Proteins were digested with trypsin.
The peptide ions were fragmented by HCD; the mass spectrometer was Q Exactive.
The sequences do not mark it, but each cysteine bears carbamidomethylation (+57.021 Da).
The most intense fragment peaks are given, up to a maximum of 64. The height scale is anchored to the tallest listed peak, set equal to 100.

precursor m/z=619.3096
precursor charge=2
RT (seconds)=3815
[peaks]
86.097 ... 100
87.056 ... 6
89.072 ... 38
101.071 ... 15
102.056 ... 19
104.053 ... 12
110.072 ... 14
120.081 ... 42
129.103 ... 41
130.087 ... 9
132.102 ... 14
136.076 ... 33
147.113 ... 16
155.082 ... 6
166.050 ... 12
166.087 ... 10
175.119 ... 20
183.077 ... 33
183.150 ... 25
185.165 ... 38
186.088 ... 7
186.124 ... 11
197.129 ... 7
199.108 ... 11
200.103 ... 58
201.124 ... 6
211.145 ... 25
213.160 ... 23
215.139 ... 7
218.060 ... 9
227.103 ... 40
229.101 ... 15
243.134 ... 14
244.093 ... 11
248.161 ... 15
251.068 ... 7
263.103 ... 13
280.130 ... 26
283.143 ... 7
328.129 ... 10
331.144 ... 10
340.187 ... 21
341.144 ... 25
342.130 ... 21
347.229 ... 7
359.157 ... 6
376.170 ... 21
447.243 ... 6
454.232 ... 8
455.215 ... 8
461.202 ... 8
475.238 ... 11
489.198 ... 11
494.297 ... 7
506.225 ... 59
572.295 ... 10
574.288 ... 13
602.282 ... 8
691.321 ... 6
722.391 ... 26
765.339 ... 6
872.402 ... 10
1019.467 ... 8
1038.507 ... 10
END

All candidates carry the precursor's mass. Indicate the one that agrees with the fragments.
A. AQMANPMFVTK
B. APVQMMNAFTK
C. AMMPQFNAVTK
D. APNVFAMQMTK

A; AQMANPMFVTK.

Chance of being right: 99%
What each peak is:
147.113: y1 +K
248.161: y2 +T
347.229: y3 +V
494.297: y4 +F
722.391: y6 +PM
1038.507: y9 +MAN
200.103: b2 +AQ
331.144: b3 +M
129.103: y1-H2O
130.087: y1-NH3
183.077: b2-NH3
283.143: int ANP
376.170: int PMF
475.238: int PMFV
87.056: imm N
101.071: imm Q
104.053: imm M
120.081: imm F